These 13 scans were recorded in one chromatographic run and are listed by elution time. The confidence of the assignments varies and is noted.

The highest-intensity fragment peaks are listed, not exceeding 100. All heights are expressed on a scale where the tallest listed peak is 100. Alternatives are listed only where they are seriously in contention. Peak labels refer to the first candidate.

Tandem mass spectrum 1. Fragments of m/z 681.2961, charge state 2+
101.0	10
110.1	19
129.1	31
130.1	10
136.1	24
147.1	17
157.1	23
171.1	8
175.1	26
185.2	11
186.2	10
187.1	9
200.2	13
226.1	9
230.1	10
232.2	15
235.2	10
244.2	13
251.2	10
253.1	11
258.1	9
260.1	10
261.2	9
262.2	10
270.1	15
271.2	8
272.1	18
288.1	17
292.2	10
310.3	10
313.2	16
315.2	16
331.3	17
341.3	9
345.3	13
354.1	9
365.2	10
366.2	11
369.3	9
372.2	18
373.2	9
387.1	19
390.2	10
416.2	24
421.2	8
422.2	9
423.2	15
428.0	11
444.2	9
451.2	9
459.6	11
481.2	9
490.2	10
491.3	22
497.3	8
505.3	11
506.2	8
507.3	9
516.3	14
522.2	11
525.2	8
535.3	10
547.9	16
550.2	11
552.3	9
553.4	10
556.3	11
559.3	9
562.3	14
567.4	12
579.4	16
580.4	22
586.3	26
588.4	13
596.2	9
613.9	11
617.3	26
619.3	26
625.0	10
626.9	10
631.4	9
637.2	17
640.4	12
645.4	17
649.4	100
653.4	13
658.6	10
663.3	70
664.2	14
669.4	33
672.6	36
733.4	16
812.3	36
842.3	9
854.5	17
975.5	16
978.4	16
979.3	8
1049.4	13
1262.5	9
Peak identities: 147.1: y1 +K | 262.2: y2 +N[+0.9840] | 390.2: y3 +Q | 491.3: y4 +T | 562.3: y5 +A | 649.4: y6 +S | 812.3: y7 +Y | 975.5: y8 +Y | 1262.5: y11 +GDD | 157.1: b2 +VG | 272.1: b3 +D | 387.1: b4 +D | 550.2: b5 +Y | 372.2: y3-H2O | 129.1: a2 | 522.2: a5 | 244.2: a3 or y2-H2O | 672.6: p-H2O 2+ | 136.1: Y immonium
Ranked matches:
* VGDDYYSATQN[+0.9840]K (0.70)
* VGDDYYSATQ[+0.9840]NK (0.30)

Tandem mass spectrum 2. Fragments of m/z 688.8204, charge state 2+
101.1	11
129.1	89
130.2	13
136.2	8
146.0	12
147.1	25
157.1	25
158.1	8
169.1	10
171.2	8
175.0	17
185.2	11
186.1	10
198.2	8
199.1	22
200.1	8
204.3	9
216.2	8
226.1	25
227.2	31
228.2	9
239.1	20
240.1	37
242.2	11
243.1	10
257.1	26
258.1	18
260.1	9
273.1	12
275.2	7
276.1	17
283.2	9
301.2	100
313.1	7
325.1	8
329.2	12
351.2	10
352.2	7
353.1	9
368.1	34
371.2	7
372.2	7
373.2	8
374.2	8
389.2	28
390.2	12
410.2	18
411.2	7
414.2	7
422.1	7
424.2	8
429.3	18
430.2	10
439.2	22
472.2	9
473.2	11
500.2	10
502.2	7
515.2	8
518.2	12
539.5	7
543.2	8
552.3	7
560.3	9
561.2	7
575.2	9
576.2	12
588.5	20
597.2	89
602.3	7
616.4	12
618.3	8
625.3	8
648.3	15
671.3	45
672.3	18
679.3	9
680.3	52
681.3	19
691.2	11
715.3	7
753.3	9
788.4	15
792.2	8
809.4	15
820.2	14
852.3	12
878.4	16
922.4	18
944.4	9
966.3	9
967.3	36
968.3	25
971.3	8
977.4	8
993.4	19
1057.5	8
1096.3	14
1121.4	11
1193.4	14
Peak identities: 147.1: y1 +K | 276.1: y2 +Q[+0.9840] | 576.2: y6 | 691.2: y7 +D | 820.2: y8 +E | 967.3: y9 +F | 597.2: y11 2+ +PQ | 185.2: b2 +AL | 410.2: b4 +PQ | 129.1: y1-H2O | 373.2: y4-NH3 | 502.2: y5-NH3 | 157.1: a2 | 411.2: b4 isotope | 968.3: y9 isotope
Ranked matches:
* ALPQFEDGEGGQ[+0.9840]K (0.35)

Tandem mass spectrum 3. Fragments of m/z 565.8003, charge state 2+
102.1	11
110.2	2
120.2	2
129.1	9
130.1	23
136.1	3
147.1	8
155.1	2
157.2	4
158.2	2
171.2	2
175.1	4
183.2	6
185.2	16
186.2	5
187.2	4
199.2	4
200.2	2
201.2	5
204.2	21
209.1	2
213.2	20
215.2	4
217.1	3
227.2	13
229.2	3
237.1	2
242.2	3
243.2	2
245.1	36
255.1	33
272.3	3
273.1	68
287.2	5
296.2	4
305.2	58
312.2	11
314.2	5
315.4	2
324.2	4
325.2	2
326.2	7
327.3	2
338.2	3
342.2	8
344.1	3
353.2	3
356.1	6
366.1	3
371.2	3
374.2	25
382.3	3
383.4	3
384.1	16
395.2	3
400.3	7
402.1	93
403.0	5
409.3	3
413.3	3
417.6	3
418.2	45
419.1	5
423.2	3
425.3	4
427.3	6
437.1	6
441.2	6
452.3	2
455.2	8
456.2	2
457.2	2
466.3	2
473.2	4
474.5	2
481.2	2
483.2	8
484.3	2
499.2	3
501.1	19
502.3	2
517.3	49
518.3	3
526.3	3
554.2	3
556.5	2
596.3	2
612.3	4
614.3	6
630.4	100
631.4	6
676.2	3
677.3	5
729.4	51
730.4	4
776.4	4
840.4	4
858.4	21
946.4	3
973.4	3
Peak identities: 147.1: y1 +K | 204.2: y2 +G | 305.2: y3 +T | 418.2: y4 +L | 517.3: y5 +V | 630.4: y6 +I | 729.4: y7 +V | 858.4: y8 +E | 273.1: b2 +[+42.0106]-DD | 402.1: b3 +E | 501.1: b4 +V | 614.3: b5 +I | 129.1: y1-H2O | 287.2: y3-H2O | 612.3: y6-H2O | 255.1: b2-H2O | 384.1: b3-H2O | 483.2: b4-H2O | 596.3: b5-H2O | 245.1: a2 | 374.2: a3 | 473.2: a4 | 130.1: a1 or y1-NH3 | 403.0: b3 isotope | 419.1: y4 isotope | 484.3: b4-H2O isotope | 518.3: y5 isotope | 631.4: y6 isotope | 730.4: y7 isotope
Ranked matches:
* [+42.0106]-DDEVIVLTGK (0.75)

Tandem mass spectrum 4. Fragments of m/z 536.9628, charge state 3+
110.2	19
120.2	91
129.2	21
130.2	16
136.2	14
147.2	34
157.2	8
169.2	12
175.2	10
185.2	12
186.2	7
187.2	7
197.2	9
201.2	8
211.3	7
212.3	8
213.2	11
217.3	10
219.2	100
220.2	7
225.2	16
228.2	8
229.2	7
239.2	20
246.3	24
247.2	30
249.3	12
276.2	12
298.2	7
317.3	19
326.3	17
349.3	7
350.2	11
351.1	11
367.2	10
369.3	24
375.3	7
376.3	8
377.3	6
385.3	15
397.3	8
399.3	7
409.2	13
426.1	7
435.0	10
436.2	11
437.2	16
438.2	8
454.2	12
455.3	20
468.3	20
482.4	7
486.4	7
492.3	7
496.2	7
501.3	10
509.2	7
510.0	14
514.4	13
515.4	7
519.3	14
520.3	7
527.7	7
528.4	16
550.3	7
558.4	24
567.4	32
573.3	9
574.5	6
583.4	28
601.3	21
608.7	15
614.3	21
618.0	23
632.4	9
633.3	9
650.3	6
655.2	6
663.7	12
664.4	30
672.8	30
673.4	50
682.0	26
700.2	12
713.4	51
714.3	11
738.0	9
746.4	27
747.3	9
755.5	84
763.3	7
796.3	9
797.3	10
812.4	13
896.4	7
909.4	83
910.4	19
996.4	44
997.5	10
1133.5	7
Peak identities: 147.2: y1 +K | 246.3: y2 +V | 317.3: y3 +A | 614.3: y6 +D[-18.0106]SI | 713.4: y7 +V | 812.4: y8 +V | 909.4: y9 +P | 996.4: y10 +S | 1133.5: y11 +H | 567.4: y11 2+ | 618.0: y12 2+ +T | 682.0: y13 2+ +Q | 755.5: y14 2+ +F | 247.2: b2 +VF | 375.3: b3 +Q | 700.2: b6 +THS | 797.3: b7 +P | 399.3: b7 2+ | 896.4: b8 +V | 228.2: y2-H2O | 219.2: a2 | 455.3: y9 2+ or y13 3+ | 110.2: H immonium | 120.2: F immonium | 714.3: y7 isotope | 910.4: y9 isotope | 997.5: y10 isotope
Ranked matches:
* VFQTHSPVVD[-18.0106]SIAVK (0.50)
* VFQTHSPVVDS[-18.0106]IAVK (0.35)

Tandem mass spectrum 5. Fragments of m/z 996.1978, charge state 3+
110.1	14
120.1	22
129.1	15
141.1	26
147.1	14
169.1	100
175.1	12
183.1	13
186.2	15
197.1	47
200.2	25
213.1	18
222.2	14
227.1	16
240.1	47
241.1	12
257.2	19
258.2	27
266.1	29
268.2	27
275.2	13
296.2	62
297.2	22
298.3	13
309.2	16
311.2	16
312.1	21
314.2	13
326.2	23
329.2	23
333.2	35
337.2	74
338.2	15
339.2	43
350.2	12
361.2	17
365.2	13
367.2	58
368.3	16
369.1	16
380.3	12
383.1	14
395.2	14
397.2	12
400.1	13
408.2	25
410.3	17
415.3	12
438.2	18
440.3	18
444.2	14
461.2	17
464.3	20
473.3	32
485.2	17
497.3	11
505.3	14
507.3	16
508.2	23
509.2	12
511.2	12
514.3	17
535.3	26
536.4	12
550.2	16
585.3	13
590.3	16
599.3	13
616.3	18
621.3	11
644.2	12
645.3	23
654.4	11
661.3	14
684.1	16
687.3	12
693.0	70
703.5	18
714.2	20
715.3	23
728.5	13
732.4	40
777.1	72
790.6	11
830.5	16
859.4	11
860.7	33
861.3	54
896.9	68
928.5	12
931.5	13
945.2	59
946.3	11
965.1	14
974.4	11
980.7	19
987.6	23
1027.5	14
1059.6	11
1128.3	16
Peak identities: 147.1: y1 +K | 361.2: y3 +TL | 508.2: y4 +F | 645.3: y5 +H | 830.5: y6 +K[+57.0215] | 931.5: y7 +T | 1059.6: y8 +Q | 693.0: y11 2+ +PEV | 777.1: y13 2+ +PA | 861.3: y15 2+ +PA | 896.9: y16 2+ +A | 945.2: y17 2+ +P | 980.7: y18 2+ +A | 1128.3: y21 2+ +PVV | 333.2: b3 +FGQ | 461.2: b4 +Q | 590.3: b5 +E | 661.3: b6 +A | 732.4: b7 +A | 928.5: b9 +PV | 1027.5: b10 +V | 129.1: y1-H2O | 444.2: b4-NH3 | 715.3: b7-NH3 | 110.1: H immonium | 120.1: F immonium
Ranked matches:
* FGQQEAAPVVAPAPAPAPEVQTK[+57.0215]HFTLK (0.85)
PTMs: carbamidomethylation on K23
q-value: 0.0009

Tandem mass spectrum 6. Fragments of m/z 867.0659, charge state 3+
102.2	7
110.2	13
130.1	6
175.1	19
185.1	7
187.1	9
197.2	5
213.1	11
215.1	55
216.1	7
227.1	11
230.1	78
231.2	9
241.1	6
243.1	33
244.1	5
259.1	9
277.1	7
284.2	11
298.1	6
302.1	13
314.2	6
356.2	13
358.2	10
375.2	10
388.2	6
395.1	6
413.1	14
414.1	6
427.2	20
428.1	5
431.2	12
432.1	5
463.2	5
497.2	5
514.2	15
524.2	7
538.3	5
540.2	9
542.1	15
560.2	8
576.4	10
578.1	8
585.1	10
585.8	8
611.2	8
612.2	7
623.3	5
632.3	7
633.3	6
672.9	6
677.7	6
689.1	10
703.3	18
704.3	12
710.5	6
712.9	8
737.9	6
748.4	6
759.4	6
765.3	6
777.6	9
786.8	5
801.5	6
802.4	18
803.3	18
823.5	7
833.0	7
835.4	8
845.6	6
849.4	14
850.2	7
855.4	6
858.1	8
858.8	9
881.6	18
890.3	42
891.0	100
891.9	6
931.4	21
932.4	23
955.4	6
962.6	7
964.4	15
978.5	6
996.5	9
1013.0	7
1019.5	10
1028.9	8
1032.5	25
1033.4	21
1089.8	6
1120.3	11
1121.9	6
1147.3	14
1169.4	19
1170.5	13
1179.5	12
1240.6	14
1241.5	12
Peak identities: 175.1: y1 +R | 375.2: y3 +SI | 632.3: y5 +QE | 703.3: y6 +A | 802.4: y7 +V | 931.4: y8 +E | 1032.5: y9 +T | 1169.4: y10 +H | 1240.6: y11 +A | 712.9: y13 2+ +AI | 777.6: y14 2+ +E | 890.3: y16 2+ +PE | 964.4: y17 2+ +M[+15.9949] | 1028.9: y18 2+ +E | 1179.5: y21 2+ +N[+0.9840]GE | 243.1: b2 +IE | 358.2: b3 +N[+0.9840] | 1019.5: y18-H2O 2+ | 215.1: a2 | 1147.3: a10 or b21-H2O 2+ | 1033.4: y9 isotope | 1170.5: y10 isotope | 1241.5: y11 isotope
Ranked matches:
* IEN[+0.9840]GEEM[+15.9949]PEEAIAHTEVAQESIR (0.65)
* IENGEEM[+15.9949]PEEAIAHTEVAQ[+0.9840]ESIR (0.25)

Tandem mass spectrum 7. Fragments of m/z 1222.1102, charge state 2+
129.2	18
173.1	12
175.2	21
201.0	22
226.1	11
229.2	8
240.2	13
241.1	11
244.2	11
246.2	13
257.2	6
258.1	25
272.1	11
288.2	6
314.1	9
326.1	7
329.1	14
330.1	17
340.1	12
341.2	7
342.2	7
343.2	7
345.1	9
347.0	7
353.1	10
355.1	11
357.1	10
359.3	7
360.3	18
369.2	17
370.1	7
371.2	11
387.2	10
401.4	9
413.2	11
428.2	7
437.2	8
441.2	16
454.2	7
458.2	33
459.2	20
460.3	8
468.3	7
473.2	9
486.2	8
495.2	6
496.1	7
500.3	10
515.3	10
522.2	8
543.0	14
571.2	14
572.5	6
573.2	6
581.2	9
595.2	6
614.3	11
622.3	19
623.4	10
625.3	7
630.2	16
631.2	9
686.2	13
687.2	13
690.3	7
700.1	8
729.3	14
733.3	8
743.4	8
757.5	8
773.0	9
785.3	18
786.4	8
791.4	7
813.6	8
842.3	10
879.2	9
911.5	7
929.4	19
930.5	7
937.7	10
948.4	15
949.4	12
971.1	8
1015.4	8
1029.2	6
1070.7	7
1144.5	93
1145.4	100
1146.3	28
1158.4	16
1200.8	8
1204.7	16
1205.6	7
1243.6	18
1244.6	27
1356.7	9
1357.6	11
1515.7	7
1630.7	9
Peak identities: 175.2: y1 +R | 246.2: y2 +A | 360.3: y3 +N | 622.3: y5 +YV | 785.3: y6 +Y | 948.4: y7 +Y | 1144.5: y9 +PV | 1243.6: y10 +V | 1356.7: y11 +I | 201.0: b2 +AE | 330.1: b3 +Q[+0.9840] | 458.2: b4 +Q | 571.2: b5 +L | 686.2: b6 +D | 929.4: b8 +KD | 229.2: y2-NH3 | 343.2: y3-NH3 | 911.5: b8-H2O | 173.1: a2 | 441.2: y4-H2O or b4-NH3 | 623.4: y5 isotope
Ranked matches:
* AEQ[+0.9840]QLDKDSAIVPVYYYVNAR (0.55)
* AEQQ[+0.9840]LDKDSAIVPVYYYVNAR (0.45)

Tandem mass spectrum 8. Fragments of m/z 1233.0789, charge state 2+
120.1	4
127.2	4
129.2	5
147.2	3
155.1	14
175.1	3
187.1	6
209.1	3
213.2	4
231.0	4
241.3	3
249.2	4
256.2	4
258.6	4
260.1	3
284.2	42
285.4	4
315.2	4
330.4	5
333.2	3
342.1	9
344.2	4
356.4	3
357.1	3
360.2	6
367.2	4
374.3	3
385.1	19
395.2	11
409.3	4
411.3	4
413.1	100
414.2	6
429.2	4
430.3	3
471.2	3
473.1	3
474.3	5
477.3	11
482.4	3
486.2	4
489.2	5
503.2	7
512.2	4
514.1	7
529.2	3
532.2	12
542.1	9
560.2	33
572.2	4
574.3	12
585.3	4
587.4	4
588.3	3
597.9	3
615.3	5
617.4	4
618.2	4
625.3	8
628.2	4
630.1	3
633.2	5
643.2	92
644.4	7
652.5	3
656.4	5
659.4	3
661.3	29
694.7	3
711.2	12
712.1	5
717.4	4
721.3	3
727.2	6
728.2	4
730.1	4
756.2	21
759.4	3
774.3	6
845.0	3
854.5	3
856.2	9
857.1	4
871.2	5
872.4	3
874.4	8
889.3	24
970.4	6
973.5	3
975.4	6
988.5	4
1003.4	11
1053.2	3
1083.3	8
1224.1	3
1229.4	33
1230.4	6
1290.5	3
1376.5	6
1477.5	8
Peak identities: 147.2: y1 +K | 260.1: y2 +L | 374.3: y3 +N | 503.2: y4 +E | 574.3: y5 +A | 711.2: y6 +H | 874.4: y7 +Y | 1003.4: y8 +E | 1229.4: y10 +PE | 1376.5: y11 +F | 1477.5: y12 +T | 155.1: b2 +[+26.0157]-AG | 284.2: b3 +E | 413.1: b4 +E | 560.2: b5 +F | 661.3: b6 +T | 774.3: b7 +I | 889.3: b8 +D | 988.5: b9 +V | 357.1: y3-NH3 | 486.2: y4-NH3 | 856.2: y7-H2O | 395.2: b4-H2O | 542.1: b5-H2O | 643.2: b6-H2O | 756.2: b7-H2O | 871.2: b8-H2O | 970.4: b9-H2O | 127.2: a2 | 256.2: a3 | 385.1: a4 | 532.2: a5 | 633.2: a6 | 120.1: F immonium | 414.2: b4 isotope | 644.4: b6-H2O isotope | 712.1: y6 isotope | 857.1: y7-H2O isotope | 872.4: b8-H2O isotope | 1230.4: y10 isotope
Ranked matches:
* [+26.0157]-AGEEFTIDVTFPEEYHAENLK (0.90)
PTMs: an acetaldehyde adduct on the N-terminus
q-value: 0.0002

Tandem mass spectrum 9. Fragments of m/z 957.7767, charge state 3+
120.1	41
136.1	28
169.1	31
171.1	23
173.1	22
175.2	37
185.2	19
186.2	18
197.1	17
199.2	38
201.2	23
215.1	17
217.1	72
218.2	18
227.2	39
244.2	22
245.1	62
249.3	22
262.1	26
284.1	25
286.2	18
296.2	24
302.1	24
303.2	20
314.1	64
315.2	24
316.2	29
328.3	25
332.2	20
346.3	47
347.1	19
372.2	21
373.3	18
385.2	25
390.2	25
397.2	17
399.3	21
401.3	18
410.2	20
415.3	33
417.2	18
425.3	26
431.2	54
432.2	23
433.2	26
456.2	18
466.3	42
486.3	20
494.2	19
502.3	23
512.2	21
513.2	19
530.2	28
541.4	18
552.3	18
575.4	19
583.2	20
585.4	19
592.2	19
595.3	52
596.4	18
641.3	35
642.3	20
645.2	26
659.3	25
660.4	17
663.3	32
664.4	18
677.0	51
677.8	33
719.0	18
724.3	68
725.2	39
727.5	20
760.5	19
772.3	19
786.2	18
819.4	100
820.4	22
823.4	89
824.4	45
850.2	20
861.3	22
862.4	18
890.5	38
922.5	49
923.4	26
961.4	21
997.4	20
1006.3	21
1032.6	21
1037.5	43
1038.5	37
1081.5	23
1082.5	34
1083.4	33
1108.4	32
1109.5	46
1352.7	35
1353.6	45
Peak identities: 175.2: y1 +R | 303.2: y2 +Q | 466.3: y3 +Y | 595.3: y4 +E | 724.3: y5 +E | 823.4: y6 +V | 922.5: y7 +V | 1037.5: y8 +D | 1108.4: y9 +A | 1352.7: y11 +PF | 677.0: y11 2+ | 727.5: y12 2+ +T | 1006.3: y17 2+ | 262.1: b2 +AW[+3.9949] | 390.2: b3 +Q | 592.2: b5 +SD | 663.3: b6 +A | 861.3: b8 +PT | 286.2: y2-NH3 | 372.2: b3-H2O | 760.5: b14 2+ or b7 | 120.1: F immonium | 136.1: Y immonium | 596.4: y4 isotope | 664.4: b6 isotope | 725.2: y5 isotope | 824.4: y6 isotope | 923.4: y7 isotope
Ranked matches:
* AW[+3.9949]QSDAPTPESPFTPFADVVEEYQR (0.90)
PTMs: oxidation to kynurenine on W2
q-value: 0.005

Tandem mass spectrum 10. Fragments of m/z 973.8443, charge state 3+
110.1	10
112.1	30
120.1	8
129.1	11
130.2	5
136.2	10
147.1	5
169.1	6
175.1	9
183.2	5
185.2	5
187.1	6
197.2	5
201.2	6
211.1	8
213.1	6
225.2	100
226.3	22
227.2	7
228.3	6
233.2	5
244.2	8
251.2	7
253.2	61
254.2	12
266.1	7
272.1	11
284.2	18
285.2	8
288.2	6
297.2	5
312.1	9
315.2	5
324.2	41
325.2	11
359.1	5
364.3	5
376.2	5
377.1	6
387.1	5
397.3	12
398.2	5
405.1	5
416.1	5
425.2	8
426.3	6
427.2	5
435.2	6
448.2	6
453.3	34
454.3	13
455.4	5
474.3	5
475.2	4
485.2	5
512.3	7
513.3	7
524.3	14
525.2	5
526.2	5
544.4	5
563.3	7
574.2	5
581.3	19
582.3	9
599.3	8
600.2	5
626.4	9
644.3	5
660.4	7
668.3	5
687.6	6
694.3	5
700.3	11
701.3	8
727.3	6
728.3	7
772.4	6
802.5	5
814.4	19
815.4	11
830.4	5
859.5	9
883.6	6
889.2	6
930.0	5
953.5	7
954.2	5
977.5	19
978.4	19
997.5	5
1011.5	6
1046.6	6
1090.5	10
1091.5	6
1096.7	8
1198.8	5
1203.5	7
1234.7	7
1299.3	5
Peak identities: 147.1: y1 +K | 284.2: y2 +H | 397.3: y3 +L | 512.3: y4 +D | 599.3: y5 +S | 700.3: y6 +T | 814.4: y7 +N | 977.5: y8 +Y | 1090.5: y9 +L | 1203.5: y10 +L | 1096.7: y19 2+ | 253.2: b2 +[+26.0157]-LL | 324.2: b3 +A | 453.3: b4 +E | 524.3: b5 +A | 728.3: b7 +GF | 129.1: y1-H2O | 266.1: y2-H2O | 997.5: b10-H2O | 112.1: a1 | 225.2: a2 | 425.2: a4 | 581.3: b6 or y5-H2O | 110.1: H immonium | 120.1: F immonium | 136.2: Y immonium | 454.3: b4 isotope | 525.2: b5 isotope | 815.4: y7 isotope | 1091.5: y9 isotope
Ranked matches:
* [+26.0157]-LLAEAGFTADKPLTFDLLYNTSDLHK (0.90)
PTMs: an acetaldehyde adduct on the N-terminus
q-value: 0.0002

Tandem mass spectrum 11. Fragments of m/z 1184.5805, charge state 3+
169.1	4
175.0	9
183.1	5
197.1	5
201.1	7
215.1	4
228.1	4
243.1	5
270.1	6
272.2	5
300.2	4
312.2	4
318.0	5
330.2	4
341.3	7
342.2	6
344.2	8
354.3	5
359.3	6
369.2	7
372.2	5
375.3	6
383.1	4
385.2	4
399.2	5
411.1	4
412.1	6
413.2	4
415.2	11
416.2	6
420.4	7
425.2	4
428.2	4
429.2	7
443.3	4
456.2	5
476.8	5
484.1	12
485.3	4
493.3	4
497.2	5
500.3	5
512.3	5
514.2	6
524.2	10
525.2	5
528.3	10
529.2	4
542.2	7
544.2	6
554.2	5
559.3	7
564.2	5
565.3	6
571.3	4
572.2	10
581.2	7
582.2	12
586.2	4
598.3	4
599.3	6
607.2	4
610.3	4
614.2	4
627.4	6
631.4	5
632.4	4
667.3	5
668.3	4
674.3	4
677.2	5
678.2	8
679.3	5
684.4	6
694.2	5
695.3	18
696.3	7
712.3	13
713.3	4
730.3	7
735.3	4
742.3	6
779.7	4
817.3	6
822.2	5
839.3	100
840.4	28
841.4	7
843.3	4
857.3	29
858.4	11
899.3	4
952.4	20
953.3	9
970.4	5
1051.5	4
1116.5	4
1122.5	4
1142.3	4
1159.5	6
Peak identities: nothing assigned
Ranked matches: no peptide assigned

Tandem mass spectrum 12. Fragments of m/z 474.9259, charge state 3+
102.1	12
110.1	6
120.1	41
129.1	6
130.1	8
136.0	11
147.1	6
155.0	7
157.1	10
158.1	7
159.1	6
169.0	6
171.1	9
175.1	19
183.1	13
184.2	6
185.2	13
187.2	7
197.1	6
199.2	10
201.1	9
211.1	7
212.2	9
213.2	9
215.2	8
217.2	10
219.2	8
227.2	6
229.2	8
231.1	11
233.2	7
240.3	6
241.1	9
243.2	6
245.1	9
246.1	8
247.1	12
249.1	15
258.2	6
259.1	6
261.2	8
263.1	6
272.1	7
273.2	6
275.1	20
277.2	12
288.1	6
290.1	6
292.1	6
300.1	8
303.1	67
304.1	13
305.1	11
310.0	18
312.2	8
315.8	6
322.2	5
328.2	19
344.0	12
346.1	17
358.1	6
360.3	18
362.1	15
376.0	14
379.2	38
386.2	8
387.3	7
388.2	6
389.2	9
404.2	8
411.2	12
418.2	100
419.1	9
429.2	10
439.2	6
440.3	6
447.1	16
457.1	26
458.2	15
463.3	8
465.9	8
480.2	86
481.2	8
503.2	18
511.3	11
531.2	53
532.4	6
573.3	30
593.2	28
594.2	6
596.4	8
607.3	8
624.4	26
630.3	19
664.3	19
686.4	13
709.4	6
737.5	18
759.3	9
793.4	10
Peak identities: 175.1: y1 +R | 322.2: y2 +F | 379.2: y3 +G | 480.2: y4 +T | 593.2: y5 +I | 664.3: y6 +A | 793.4: y7 +E | 303.1: b2 +[+26.0157]-IY | 418.2: b3 +D | 531.2: b4 +L | 630.3: b5 +V | 759.3: b6 +E | 362.1: y3-NH3 | 275.1: a2 | 503.2: y9 2+ or a4 | 120.1: F immonium | 136.0: Y immonium | 419.1: b3 isotope | 481.2: y4 isotope | 532.4: b4 isotope | 594.2: y5 isotope
Ranked matches:
* [+26.0157]-IYDLVEAITGFR (0.85)
PTMs: an acetaldehyde adduct on the N-terminus
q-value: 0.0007

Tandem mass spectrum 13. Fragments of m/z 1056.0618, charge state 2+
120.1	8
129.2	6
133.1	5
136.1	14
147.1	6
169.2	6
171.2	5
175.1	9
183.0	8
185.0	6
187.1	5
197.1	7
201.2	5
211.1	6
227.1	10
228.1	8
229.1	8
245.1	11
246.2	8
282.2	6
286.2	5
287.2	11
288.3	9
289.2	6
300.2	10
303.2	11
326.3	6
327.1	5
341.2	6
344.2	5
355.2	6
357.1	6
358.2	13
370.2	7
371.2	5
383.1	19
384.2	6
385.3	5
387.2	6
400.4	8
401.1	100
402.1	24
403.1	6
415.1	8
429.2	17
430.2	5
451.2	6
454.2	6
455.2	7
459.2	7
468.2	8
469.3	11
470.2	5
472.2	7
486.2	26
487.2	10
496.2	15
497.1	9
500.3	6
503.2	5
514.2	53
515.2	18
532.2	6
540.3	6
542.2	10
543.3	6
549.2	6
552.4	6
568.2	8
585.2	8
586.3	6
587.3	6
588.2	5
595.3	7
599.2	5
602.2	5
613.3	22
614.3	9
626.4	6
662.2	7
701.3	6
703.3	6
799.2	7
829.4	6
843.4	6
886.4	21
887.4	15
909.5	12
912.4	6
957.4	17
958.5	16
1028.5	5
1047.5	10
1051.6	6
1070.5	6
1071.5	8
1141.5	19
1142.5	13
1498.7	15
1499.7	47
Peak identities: 175.1: y1 +R | 303.2: y3 +GA | 459.2: y5 +GV | 587.3: y6 +Q | 886.4: y9 +GEI | 957.4: y10 +A | 1070.5: y11 +I | 1141.5: y12 +A | 701.3: y14 2+ +FI | 1498.7: y15 +P | 287.2: b2 +[+42.0106]-ED | 401.1: b3 +N | 514.2: b4 +L | 613.3: b5 +V | 286.2: y3-NH3 | 383.1: b3-H2O | 496.2: b4-H2O | 595.3: b5-H2O | 486.2: a4 | 585.2: a5 | 120.1: F immonium | 515.2: b4 isotope | 614.3: b5 isotope | 887.4: y9 isotope | 1142.5: y12 isotope
Ranked matches:
* [+42.0106]-EDNLVPFIAIAGEIQGVGAR (0.85)
PTMs: acetylation on the N-terminus
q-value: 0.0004

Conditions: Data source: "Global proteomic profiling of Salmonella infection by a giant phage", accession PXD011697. Source organism: Salmonella phage SPN3US. The sample was digested using trypsin. Recorded on Orbitrap Fusion Lumos. MS2 resolution: low (0.5 m/z tolerance).